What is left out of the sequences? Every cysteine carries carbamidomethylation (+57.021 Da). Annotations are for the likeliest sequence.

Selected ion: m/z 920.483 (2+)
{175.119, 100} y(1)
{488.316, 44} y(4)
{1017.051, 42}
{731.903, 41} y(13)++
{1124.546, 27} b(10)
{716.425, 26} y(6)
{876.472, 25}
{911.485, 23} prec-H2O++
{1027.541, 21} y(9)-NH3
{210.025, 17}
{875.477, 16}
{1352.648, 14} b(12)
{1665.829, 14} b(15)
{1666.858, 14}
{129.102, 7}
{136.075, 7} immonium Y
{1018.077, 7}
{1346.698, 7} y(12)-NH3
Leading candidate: FTEVGYVGRDVESIIR (90%)
Molecular formula: C82H130N22O26
Explained intensity: 72%
Backbone bonds with an ion: 4 of 15
From protein: ATP-dependent protease ATPase subunit HslU (hslU, Q88D27)
Residues: 85-100
Protein's organism: Pseudomonas putida

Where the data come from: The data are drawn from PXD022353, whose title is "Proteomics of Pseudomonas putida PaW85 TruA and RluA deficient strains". The sample was taken from Pseudomonas putida KT2440. Sample details: strain: PaW85 (KT2440 isogenic); material: whole cells; genotype: truA deletion; medium: M9 glucose + casamino acids; time: mid-log phase. The proteins had been digested by trypsin. Spectra from LTQ Orbitrap XL.